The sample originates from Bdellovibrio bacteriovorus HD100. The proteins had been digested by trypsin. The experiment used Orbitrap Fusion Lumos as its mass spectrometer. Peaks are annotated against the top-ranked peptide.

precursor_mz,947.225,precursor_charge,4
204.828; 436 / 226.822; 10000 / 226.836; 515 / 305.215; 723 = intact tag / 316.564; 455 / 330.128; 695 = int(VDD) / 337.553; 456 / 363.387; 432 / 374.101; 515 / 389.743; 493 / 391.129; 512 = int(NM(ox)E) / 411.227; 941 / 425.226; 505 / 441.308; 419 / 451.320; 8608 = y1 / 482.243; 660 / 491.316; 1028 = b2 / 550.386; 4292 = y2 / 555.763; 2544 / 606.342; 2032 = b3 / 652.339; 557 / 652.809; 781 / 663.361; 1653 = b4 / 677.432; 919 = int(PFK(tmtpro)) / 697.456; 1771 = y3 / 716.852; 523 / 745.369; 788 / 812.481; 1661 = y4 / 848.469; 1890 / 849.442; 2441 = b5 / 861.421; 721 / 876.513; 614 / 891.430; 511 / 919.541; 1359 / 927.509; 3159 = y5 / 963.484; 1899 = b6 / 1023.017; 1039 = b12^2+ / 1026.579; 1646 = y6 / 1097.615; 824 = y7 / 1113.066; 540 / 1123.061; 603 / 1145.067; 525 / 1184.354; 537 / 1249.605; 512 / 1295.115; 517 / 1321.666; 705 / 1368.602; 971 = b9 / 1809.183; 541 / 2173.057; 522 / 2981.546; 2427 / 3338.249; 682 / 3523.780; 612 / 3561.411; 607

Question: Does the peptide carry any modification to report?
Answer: Yes, the peptide is modified: a TMTpro tag on the N-terminus, oxidation on M7, a TMTpro tag on K12 and a TMTpro tag on K25.

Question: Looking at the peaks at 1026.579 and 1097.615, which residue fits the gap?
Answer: The gap comes to 71.036. The residue that fits is alanine (A), residue mass 71.037.

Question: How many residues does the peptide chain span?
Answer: It contains 25 residues.

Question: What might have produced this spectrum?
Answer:
1. (tmtpro)-SVDGWNM(ox)EEPFK(tmtpro)DQADNTAVDDFVK(tmtpro), 99%

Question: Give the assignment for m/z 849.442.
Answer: That's b5 at m/z 849.442, in other words the first 5 residues (SVDGW), charge 1+.

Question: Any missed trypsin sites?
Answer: Yes; the enzyme missed 1, after K12.